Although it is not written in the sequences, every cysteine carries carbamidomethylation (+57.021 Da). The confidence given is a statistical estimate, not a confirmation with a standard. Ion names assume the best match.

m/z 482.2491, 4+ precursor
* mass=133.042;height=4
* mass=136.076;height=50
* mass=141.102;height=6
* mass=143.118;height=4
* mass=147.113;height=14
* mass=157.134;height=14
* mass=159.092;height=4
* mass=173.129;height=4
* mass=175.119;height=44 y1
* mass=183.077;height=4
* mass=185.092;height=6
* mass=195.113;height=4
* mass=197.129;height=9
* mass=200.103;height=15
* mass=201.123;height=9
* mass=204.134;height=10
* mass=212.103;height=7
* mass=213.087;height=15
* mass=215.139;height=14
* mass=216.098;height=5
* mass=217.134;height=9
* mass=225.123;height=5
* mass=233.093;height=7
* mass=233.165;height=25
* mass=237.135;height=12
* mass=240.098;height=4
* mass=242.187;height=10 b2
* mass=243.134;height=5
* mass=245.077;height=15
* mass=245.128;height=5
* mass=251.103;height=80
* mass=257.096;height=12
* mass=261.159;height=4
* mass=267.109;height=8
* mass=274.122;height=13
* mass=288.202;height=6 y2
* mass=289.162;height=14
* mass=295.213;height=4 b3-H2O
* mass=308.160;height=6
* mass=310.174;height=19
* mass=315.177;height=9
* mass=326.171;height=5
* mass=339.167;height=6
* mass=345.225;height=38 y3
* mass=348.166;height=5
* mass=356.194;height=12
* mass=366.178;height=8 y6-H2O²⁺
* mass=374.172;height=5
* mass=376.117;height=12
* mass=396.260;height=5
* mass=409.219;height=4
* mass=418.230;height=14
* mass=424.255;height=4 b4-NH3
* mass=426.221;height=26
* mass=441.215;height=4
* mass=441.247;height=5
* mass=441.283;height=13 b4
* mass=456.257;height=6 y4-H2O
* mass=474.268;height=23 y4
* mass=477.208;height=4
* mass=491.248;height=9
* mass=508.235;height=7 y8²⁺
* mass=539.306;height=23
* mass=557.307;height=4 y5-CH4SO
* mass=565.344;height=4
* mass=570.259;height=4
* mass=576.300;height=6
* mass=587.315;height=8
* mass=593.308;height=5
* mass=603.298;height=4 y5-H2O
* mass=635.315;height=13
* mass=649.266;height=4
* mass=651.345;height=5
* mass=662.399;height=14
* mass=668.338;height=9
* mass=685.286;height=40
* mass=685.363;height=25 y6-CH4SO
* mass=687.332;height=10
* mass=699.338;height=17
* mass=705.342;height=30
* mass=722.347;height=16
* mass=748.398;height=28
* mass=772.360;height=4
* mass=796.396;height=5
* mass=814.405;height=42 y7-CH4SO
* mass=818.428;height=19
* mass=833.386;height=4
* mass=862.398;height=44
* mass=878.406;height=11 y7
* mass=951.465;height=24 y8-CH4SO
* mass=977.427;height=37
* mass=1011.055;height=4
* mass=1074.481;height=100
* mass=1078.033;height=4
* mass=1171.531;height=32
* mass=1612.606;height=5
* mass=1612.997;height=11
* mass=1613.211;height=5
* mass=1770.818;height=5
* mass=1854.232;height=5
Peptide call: LKAQLEEVHEQM(+15.99)EGLR
Estimated confidence: 90%
Calculated monoisotopic mass: 1924.9677 Da | Backbone bonds with an ion: 8 of 15 | Order not shown by the fragments: L1-K2, A3-Q4, L5-V8, E10-M12

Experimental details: The sample comes from Schistosoma mansoni. Recorded for this sample: material: esophageal fragment; time: adult, 45 days after mouse infection. Enzyme: trypsin.